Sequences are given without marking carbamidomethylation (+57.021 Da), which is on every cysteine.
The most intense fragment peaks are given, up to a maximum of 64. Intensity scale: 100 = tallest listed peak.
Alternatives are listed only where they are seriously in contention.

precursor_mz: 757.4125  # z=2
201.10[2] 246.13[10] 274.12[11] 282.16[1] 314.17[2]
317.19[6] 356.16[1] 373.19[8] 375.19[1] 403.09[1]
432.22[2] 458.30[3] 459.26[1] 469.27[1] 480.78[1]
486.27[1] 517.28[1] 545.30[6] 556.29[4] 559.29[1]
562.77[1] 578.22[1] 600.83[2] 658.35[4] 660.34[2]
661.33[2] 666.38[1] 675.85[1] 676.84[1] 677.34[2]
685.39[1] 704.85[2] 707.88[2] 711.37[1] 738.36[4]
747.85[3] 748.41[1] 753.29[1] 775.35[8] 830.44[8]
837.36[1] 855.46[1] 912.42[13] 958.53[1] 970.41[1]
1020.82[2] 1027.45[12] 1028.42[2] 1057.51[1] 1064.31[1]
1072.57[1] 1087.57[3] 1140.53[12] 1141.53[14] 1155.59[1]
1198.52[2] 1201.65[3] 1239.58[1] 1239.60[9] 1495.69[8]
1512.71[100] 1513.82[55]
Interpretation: VVDLEKGEADVAIR
Conf.: 0.90
Modifications: none; Calculated monoisotopic mass: 1512.8148 Da; Mass error: -2.9 ppm; Explained intensity: 24%; Protein match: PBP2-family ligand-binding transcriptional regulator (CCNA_02647, A0A0H3CB49); Organism: Caulobacter vibrioides; Precursor neutral mass: 1512.810 Da
Fragment annotation:
201.10[2](none) 246.13[10](none) 274.12[11](none) 282.16[1](none) 314.17[2](b(3))
317.19[6](none) 356.16[1](none) 373.19[8](none) 375.19[1](none) 403.09[1](none)
432.22[2](none) 458.30[3](y(4)) 459.26[1](none) 469.27[1](none) 480.78[1](none)
486.27[1](none) 517.28[1](none) 545.30[6](none) 556.29[4](b(5)) 559.29[1](none)
562.77[1](none) 578.22[1](none) 600.83[2](y(11)++) 658.35[4](y(12)++) 660.34[2](none)
661.33[2](none) 666.38[1](b(6)-H2O) 675.85[1](none) 676.84[1](none) 677.34[2](none)
685.39[1](none) 704.85[2](none) 707.88[2](y(13)++) 711.37[1](none) 738.36[4](none)
747.85[3](none) 748.41[1](precursor-H2O++) 753.29[1](none) 775.35[8](none) 830.44[8](y(8))
837.36[1](none) 855.46[1](none) 912.42[13](none) 958.53[1](y(9)) 970.41[1](none)
1020.82[2](none) 1027.45[12](none) 1028.42[2](none) 1057.51[1](none) 1064.31[1](none)
1072.57[1](none) 1087.57[3](y(10)) 1140.53[12](none) 1141.53[14](none) 1155.59[1](b(11))
1198.52[2](none) 1201.65[3](none) 1239.58[1](none) 1239.60[9](none) 1495.69[8](none)
1512.71[100](none) 1513.82[55](precursor)
Another precursor seems to contribute: CLVLDHDDLDAAR, 2+, precursor 756.86. Ions: 274.12: b(2), 317.19: y(3), 373.19: b(3), 432.22: y(4), 545.30: y(5), 738.36: b(6), 775.35: y(7), 912.42: y(8), 1027.45: y(9)

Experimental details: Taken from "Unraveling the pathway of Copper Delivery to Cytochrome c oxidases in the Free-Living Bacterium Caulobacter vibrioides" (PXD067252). Species sampled: Caulobacter vibrioides NA1000. Recorded for this sample: strain: NA1000; material: whole cells. Digestion was done with trypsin. MS used: timsTOF Pro.